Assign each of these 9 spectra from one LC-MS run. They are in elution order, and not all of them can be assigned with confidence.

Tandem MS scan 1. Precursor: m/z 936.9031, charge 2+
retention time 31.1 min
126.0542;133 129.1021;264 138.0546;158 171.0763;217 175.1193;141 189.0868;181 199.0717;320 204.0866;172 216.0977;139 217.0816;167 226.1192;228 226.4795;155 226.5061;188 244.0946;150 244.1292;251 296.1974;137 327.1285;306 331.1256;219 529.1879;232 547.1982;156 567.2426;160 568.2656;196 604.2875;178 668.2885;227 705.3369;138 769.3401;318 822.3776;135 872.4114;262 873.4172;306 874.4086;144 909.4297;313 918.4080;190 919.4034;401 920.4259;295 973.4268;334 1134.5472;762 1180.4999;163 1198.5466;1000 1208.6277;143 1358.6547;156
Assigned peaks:
567.2426: y5
668.2885: y6 +T
769.3401: y7 +T
973.4268: y9 +GF
1198.5466: y11 +PQ
217.0816: b2 +DT
547.1982: b5 +QSD
129.1021: y1-H2O
705.3369: y7-CH4SO
909.4297: y9-CH4SO
1134.5472: y11-CH4SO
199.0717: b2-H2O
327.1285: b3-H2O
529.1879: b5-H2O
189.0868: a2
331.1256: internal QSD
Proposed sequence: DTQSDQPQGFTTSM(ox)GEK
Confidence: very likely

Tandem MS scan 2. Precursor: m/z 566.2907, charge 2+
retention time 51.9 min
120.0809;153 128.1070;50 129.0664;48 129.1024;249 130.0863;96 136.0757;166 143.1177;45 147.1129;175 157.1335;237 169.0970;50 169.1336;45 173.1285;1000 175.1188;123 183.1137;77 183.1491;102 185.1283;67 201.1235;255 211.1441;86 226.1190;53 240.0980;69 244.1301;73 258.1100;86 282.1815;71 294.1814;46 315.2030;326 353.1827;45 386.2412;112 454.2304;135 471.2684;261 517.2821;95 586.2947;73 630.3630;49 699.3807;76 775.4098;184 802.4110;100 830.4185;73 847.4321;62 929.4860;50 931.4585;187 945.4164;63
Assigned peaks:
175.1188: y1 +R
775.4098: y6
258.1100: b2 +EQ
454.2304: b4 +VP
240.0980: b2-H2O
120.0809: immonium F
Proposed sequence: EQVPIENFR
Confidence: toss-up
Lower-ranked matches: AGDLM(ox)SSLPPK, long shot
More than one peptide fits the precursor and some of the fragments.

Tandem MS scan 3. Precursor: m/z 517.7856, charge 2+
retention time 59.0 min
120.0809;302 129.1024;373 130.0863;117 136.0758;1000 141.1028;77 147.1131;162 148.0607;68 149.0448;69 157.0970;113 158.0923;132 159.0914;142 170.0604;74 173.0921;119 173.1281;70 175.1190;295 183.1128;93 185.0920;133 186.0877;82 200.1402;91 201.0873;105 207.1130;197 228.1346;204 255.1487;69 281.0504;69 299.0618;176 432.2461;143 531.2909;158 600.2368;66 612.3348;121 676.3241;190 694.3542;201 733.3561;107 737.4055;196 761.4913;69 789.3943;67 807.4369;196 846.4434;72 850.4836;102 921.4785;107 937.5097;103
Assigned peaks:
175.1190: y1 +R
531.2909: y4 +NIE
694.3542: y5 +Y
807.4369: y6 +L
921.4785: y7 +N
228.1346: b2 +LN
158.0923: y1-NH3
200.1402: a2
136.0758: immonium Y
Proposed sequence: LNLYNIER
Confidence: very likely

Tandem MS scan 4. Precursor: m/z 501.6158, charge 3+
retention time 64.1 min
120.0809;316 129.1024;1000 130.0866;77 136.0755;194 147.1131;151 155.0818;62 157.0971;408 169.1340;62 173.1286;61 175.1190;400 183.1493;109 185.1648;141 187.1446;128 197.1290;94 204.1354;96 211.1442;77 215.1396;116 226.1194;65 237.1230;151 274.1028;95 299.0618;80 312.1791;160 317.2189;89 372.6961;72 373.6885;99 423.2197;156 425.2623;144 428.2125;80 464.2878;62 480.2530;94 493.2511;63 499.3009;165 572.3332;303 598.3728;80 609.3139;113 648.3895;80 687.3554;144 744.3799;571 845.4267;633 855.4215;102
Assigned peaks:
175.1190: y1 +R
499.3009: y5
598.3728: y6 +V
157.0971: b2 +GV
648.3895: b7
129.1024: a2
Proposed sequence: GVHAILGPC(cam)VGPLGR
Confidence: toss-up

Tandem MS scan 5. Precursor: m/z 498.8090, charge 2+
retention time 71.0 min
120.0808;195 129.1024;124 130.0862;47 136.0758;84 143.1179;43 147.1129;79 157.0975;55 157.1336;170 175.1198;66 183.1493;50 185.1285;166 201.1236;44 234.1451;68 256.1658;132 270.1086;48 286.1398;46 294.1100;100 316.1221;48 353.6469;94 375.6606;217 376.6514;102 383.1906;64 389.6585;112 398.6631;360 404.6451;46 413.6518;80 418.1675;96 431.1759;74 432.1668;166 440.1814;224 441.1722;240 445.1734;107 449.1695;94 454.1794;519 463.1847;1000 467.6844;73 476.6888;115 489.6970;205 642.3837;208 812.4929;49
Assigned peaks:
147.1129: y1 +K
642.3837: y6
812.4929: y8 +AV
185.1285: b2 +AL
256.1658: b3 +A
129.1024: y1-H2O
130.0862: y1-NH3
157.1336: a2
Proposed sequence: ALAVPGDLLK
Confidence: likely

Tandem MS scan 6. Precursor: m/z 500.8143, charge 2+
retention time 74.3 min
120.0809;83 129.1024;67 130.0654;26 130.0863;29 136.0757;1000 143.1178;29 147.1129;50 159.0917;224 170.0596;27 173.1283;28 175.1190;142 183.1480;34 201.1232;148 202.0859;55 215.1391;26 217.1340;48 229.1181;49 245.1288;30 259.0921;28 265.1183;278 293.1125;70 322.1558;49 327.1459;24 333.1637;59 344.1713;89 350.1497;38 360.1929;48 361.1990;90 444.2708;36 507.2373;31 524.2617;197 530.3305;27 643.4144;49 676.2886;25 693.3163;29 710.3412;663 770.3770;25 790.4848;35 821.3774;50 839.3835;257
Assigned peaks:
147.1129: y1 +K
530.3305: y5
643.4144: y6 +L
790.4848: y7 +F
444.2708: y8²⁺ +P
129.1024: y1-H2O
130.0863: y1-NH3
201.1232: y2-NH3
183.1480: a2
120.0809: immonium F
Proposed sequence: IPFLAIQAK
Confidence: very likely

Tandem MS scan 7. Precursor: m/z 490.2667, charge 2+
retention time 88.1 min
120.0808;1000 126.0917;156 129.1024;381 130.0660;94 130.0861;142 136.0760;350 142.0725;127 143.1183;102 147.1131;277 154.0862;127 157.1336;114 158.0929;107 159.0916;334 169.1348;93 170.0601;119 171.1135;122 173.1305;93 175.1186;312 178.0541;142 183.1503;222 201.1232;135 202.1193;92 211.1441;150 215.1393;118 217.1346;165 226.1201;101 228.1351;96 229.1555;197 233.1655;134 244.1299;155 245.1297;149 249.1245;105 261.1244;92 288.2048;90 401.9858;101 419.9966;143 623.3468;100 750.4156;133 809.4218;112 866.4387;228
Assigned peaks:
147.1131: y1 +K
623.3468: y5
809.4218: y6 +W
866.4387: y7 +G
171.1135: b2 +LG
129.1024: y1-H2O
130.0861: y1-NH3
143.1183: a2
120.0808: immonium F
159.0916: immonium W
Proposed sequence: LGWDTFLK
Confidence: likely

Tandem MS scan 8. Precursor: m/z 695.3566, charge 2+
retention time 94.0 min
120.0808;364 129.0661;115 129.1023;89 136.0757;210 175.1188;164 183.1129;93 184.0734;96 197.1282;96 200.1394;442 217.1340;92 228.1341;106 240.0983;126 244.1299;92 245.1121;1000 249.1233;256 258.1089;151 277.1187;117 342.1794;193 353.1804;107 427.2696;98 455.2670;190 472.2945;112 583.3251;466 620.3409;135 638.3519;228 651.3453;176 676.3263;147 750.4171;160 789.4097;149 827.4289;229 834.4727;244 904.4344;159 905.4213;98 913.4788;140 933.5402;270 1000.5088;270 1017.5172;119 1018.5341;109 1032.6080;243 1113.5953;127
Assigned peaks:
175.1188: y1 +R
651.3453: y5
750.4171: y6 +V
913.4788: y7 +Y
1000.5088: y8 +S
1113.5953: y9 +L
277.1187: b2 +EF
249.1233: a2
120.0808: immonium F
136.0757: immonium Y
Proposed sequence: EFLSYVLESFR
Confidence: very likely

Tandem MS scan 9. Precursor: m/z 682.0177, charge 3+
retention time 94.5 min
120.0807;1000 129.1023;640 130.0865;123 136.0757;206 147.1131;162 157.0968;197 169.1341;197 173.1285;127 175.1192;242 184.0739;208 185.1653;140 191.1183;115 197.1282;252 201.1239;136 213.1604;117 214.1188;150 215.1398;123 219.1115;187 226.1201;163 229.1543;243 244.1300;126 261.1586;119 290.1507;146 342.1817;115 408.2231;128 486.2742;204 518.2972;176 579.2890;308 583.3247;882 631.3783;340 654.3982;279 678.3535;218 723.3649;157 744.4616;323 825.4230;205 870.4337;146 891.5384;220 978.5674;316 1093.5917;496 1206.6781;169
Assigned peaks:
147.1131: y1 +K
408.2231: y3 +NF
579.2890: y5 +GN
678.3535: y6 +V
825.4230: y7 +F
219.1115: b2 +FA
290.1507: b3 +A
129.1023: y1-H2O
130.0865: y1-NH3
486.2742: b5-H2O
191.1183: a2
120.0807: immonium F
Proposed sequence: FAAITALSDSLEFVGNNFK
Confidence: very likely

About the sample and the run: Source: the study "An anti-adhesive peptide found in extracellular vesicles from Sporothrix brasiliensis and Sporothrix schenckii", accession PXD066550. The sample was obtained from Sporothrix sp. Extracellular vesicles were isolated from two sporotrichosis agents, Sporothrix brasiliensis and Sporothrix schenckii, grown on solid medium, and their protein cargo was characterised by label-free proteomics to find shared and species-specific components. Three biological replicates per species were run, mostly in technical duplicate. Peptides were produced with trypsin as the protease. The measurements used Orbitrap Exploris 480 as the mass spectrometer and HCD for fragmentation.